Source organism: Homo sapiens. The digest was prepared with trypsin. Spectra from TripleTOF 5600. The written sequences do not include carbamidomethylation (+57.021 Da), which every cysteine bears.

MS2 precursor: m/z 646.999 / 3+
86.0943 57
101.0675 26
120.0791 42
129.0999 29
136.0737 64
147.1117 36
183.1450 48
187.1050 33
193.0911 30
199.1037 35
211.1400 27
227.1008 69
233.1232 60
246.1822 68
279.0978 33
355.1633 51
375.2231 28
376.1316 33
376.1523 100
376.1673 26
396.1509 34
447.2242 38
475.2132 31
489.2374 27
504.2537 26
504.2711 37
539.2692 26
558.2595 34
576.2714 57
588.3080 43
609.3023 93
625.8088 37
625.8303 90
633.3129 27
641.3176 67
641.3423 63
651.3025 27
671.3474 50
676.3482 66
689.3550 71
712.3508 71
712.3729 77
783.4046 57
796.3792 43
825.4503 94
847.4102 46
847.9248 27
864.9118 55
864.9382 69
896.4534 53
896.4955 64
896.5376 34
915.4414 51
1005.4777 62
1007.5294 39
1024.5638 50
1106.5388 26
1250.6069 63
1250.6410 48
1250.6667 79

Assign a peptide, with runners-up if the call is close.
LPYDVTPEQALAHEEVK [98%]

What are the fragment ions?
{"86.09": "Imm-L/I", "136.07": "Imm-Y", "147.11": "y1", "211.14": "b2", "246.18": "y2", "279.10": "internal YD", "355.16": "internal PEQ", "375.22": "y3", "376.15": "internal PYD", "396.15": "internal HEE", "489.24": "b4", "504.25": "y9-NH3++", "504.27": "y4", "576.27": "internal PYDVT", "588.31": "b5", "609.30": "y16+++", "625.83": "y11++", "641.32": "y5", "671.35": "b6-H2O", "676.35": "y12++", "689.36": "b6", "712.37": "y6", "783.40": "y14++", "825.45": "y7", "847.41": "b15++", "864.94": "y15++", "896.50": "y8", "915.44": "b8", "1007.53": "y9-NH3", "1250.64": "y11"}